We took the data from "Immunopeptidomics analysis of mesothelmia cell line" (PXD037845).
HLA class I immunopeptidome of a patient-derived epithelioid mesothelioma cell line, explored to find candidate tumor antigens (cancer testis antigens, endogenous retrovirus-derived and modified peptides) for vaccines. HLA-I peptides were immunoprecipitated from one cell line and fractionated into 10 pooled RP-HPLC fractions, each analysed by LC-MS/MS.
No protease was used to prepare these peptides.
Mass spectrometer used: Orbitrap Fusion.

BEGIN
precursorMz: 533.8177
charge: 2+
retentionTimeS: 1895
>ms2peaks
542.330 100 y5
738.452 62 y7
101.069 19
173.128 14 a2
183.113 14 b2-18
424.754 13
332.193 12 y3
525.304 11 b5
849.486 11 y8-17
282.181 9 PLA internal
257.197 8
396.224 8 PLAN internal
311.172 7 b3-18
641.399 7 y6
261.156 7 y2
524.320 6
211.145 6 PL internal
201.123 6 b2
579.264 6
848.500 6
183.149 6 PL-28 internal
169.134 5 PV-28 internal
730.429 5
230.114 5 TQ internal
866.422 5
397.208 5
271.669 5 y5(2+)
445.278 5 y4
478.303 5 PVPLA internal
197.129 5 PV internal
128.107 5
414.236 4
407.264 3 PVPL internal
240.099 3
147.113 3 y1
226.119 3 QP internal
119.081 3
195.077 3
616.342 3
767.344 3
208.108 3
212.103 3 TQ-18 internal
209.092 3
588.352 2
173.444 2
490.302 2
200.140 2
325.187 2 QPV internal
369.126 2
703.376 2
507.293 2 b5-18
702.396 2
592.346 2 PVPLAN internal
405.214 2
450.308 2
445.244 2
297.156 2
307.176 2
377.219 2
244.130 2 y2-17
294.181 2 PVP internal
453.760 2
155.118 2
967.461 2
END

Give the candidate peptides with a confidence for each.
* VTQPVPLANK (0.99)

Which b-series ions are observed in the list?
b2 and b5.